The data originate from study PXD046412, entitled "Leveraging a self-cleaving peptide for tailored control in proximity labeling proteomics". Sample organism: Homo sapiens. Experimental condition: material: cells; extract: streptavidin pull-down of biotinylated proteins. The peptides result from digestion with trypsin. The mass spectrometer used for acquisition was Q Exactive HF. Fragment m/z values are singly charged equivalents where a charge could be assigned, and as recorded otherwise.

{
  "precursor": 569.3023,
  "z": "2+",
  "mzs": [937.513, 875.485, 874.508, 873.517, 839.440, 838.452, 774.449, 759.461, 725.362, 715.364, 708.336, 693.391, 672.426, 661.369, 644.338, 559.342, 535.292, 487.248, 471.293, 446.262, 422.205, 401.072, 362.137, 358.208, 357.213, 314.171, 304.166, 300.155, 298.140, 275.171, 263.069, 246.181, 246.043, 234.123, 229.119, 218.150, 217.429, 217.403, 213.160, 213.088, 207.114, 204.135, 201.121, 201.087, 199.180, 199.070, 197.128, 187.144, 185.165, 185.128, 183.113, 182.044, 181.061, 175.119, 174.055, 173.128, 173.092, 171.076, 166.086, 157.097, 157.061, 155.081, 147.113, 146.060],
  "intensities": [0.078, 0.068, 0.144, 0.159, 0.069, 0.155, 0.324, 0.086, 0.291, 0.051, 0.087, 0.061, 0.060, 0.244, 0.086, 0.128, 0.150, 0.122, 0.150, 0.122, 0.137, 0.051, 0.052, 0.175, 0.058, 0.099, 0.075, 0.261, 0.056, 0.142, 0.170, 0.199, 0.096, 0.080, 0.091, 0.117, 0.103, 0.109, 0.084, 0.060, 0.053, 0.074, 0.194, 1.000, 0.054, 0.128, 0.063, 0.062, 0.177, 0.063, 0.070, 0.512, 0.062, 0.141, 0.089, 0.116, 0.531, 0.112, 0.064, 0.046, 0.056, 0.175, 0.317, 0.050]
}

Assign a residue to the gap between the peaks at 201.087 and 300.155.
The spacing of 99.068 matches valine (V), whose residue mass is 99.068.

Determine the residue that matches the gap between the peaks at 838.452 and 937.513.
Difference 99.061, in line with valine (V) (residue mass 99.068).

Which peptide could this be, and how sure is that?
AEVLW[Trp->Kynurenin]LM[Oxidation]GAK
How sure: 90%
Other candidates: none

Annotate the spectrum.
m/z 147.113: y_1+ +K
m/z 218.150: y_2+ +A
m/z 275.171: y_3+ +G
m/z 422.205: y_4+ +M[Oxidation]
m/z 535.292: y_5+ +L
m/z 725.362: y_6+ +W[Trp->Kynurenin]
m/z 838.452: y_7+ +L
m/z 937.513: y_8+ +V
m/z 201.087: b_2+ +AE
m/z 300.155: b_3+ +V
m/z 201.121: y_2-NH3+
m/z 358.208: y_4-CH4SO+
m/z 471.293: y_5-CH4SO+
m/z 661.369: y_6-CH4SO+
m/z 708.336: y_6-NH3+
m/z 774.449: y_7-CH4SO+
m/z 873.517: y_8-CH4SO+
m/z 173.092: a_2+

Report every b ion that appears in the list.
b2 and b3.

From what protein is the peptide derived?
Pre-mRNA-processing factor 6 (PRPF6, O94906), residues 607 to 616.

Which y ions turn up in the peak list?
y1, y2, y3, y4, y5, y6, y7 and y8.

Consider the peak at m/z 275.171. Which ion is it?
For m/z 275.171, the assignment is y_3+: the last 3 residues (GAK), charge 1+.